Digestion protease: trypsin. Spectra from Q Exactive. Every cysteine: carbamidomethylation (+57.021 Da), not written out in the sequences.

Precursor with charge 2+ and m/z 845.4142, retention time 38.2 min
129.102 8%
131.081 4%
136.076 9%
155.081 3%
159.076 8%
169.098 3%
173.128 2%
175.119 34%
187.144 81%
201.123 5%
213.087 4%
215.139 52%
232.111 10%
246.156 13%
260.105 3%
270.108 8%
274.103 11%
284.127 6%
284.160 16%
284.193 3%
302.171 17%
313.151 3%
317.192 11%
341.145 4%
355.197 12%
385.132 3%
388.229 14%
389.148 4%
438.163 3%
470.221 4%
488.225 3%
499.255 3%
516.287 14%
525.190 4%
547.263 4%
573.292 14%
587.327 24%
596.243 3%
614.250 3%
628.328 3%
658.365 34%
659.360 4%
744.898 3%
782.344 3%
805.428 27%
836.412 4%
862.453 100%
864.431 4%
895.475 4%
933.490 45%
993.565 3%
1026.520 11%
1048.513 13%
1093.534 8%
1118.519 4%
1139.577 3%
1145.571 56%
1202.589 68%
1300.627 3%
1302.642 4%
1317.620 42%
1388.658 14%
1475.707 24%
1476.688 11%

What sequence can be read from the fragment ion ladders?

The 2+ precursor ion, m/z 845.4142, has neutral mass 1688.814 Da.

The y ions, taken from the C-terminus, build up from water plus a proton (19.018):
y1 175.119: +156.101 = R
y2 246.156: +71.037 = A
y3 317.192: +71.036 = A
y4 388.229: +71.037 = A
y5 516.287: +128.058 = Q
y6 587.327: +71.040 = A
y7 658.365: +71.038 = A
y8 805.428: +147.063 = F
y9 862.453: +57.025 = G
y10 933.490: +71.037 = A
y11 1048.513: +115.023 = D
y12 1145.571: +97.058 = P
y13 1202.589: +57.018 = G
y14 1317.620: +115.031 = D
y15 1388.658: +71.038 = A
y16 1475.707: +87.049 = S
Last y -> MH+ (whole peptide): 214.11 = perhaps D + V, or L/I + T (order unknown)

Reading from the N-terminal end, the b series starts at a proton (1.007):
b2 215.139: +214.132 = perhaps L/I + T (order unknown)
b3 302.171: +87.032 = S

Reading, N- to C-terminus: (214.132 Da)SADGPDAGFAAQAAAR (unresolved stretches are given as masses).

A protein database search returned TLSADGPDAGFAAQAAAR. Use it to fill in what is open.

Gap 214.132 -> TL (214.132)
The peptide's calculated mass is 1688.812 Da.

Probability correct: 0.99
What each peak is: internal SA-CO at 131.08 | internal GP at 155.08 | internal SA at 159.08 | internal LS-CO at 173.13 | y1+ at 175.12 | a2+ at 187.14 | internal LS at 201.12 | internal PD at 213.09 | b2+ at 215.14 | y2+ at 246.16 | internal DGP at 270.11 | internal SAD at 274.10 | internal PDA at 284.13 | b3-H2O+ at 284.16 | b3+ at 302.17 | y3+ at 317.19 | internal ADGP at 341.15 | b4-H2O+ at 355.20 | internal DGPD at 385.13 | y4+ at 388.23 | b5-H2O+ at 470.22 | y5-NH3+ at 499.26 | y5+ at 516.29 | y12++ at 573.29 | y6+ at 587.33 | y7+ at 658.37 | y8+ at 805.43 | parent-H2O++ at 836.41 | y9+ at 862.45 | y10+ at 933.49 | y11+ at 1048.51 | y12+ at 1145.57 | y13+ at 1202.59 | y14+ at 1317.62 | y15+ at 1388.66 | y16+ at 1475.71